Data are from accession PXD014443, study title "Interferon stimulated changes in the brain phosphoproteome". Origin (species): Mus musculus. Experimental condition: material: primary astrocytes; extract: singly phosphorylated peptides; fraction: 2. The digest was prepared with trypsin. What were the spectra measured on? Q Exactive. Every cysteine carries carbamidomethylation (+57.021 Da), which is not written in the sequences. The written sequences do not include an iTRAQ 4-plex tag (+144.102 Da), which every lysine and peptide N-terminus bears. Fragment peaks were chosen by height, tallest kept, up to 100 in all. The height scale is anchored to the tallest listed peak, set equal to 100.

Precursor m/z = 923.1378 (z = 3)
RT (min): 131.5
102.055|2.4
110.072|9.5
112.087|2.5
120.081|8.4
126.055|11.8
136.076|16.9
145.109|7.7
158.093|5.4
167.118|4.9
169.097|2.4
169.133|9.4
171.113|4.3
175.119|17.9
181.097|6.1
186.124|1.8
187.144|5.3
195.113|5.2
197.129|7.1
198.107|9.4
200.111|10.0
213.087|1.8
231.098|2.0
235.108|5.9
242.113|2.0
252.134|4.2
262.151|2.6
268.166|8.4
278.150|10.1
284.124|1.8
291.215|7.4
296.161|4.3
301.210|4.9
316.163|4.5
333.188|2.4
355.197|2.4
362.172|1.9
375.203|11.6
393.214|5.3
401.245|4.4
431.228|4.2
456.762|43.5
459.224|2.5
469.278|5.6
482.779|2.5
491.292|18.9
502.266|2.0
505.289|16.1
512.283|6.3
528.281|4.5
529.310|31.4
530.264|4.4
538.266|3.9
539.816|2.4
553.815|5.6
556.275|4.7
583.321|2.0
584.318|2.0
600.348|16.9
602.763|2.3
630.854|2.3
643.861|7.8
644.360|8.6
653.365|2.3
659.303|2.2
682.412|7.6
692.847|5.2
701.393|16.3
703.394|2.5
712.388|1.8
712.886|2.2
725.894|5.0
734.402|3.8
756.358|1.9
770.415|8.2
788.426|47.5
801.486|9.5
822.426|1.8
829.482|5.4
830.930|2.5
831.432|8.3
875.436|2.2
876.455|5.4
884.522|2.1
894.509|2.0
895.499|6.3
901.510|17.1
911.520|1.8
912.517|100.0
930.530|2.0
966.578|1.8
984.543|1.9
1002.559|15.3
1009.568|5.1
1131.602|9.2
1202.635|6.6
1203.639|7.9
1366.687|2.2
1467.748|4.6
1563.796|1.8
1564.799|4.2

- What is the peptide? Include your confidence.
  - RPLGNFT[Phospho]PPPTYAETLSTAPVASR | high, 99%

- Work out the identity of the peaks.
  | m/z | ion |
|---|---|
| 102.055 | imm. E |
| 112.087 | imm. R-NH3 |
| 120.081 | imm. F |
| 136.076 | imm. Y |
| 145.109 | intact tag |
| 158.093 | y1-NH3 |
| 167.118 | internal-PP-CO |
| 169.097 | internal-AP |
| 169.133 | internal-PV-CO |
| 171.113 | internal-LG |
| 175.119 | y1 |
| 195.113 | internal-PP |
| 197.129 | internal-PV |
| 213.087 | internal-ET-H2O |
| 231.098 | internal-ET |
| 235.108 | internal-YA |
| 262.151 | y2 |
| 268.166 | internal-PLG |
| 278.150 | internal-PPT-H2O |
| 296.161 | internal-PPT |
| 301.210 | b1 |
| 316.163 | y3-NH3 |
| 333.188 | y3 |
| 355.197 | internal-PVAS |
| 362.172 | internal-PTY |
| 393.214 | internal-PPPT |
| 456.762 | b7-H3PO4(2+) |
| 459.224 | internal-PPTY |
| 505.289 | b8-H3PO4(2+) |
| 512.283 | y5-NH3 |
| 529.310 | y5 |
| 530.264 | internal-PPTYA |
| 553.815 | b9-H3PO4(2+) |
| 556.275 | internal-PPPTY |
| 583.321 | y6-NH3 |
| 600.348 | y6 |
| 659.303 | internal-PPTYAE |
| 682.412 | b5 |
| 692.847 | b11-H2O(2+) |
| 701.393 | y7 |
| 734.402 | b12-H3PO4(2+) |
| 770.415 | y8-H2O |
| 788.426 | y8 |
| 801.486 | a6 |
| 829.482 | b6 |
| 830.930 | y16(2+) |
| 901.510 | y9 |
| 912.517 | b7-H3PO4 |
| 984.543 | y10-H2O |
| 1002.559 | y10 |
| 1009.568 | b8-H3PO4 |
| 1131.602 | y11 |
| 1202.635 | y12 |
| 1203.639 | y12 iso1 |
| 1563.796 | y15 |

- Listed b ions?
  b1, b5 and b6.